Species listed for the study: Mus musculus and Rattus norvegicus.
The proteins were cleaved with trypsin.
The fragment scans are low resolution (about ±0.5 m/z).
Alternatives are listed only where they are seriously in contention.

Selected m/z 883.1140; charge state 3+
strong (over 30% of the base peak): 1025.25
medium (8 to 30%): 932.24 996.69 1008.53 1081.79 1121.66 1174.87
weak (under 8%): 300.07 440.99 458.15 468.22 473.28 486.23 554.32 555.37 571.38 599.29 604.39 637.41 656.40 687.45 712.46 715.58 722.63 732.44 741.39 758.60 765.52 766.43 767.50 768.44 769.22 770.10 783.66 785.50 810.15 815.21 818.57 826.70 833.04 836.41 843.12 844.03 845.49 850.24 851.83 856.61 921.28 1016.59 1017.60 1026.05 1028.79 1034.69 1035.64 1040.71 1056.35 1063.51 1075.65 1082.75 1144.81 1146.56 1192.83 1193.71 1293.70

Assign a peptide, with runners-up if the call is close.
1) GLEWIGEINPDSSTINYAPSLKDK (confidence 0.99)

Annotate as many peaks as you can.
486.23  b4
571.38  a5
599.29  b5
687.45  y6
758.60  y7
770.10  y14^2+
783.66  y21^3+
785.50  b7
818.57  y15^2+
932.24  y17^2+
996.69  y18^2+
1025.25  y19^2+
1081.79  y20^2+
1174.87  y21^2+

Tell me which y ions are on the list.
y6, y7, y14, y15, y17, y18, y19, y20 and y21.

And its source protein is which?
IgM heavy chain VDJ region (X5J4R8, Mus musculus), residues 35 to 58 (not unique: other genes encoding it, 3).

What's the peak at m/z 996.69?
The peak at m/z 996.69 belongs to y18^2+, i.e. the last 18 residues (EINPDSSTINYAPSLKDK), charge 2+.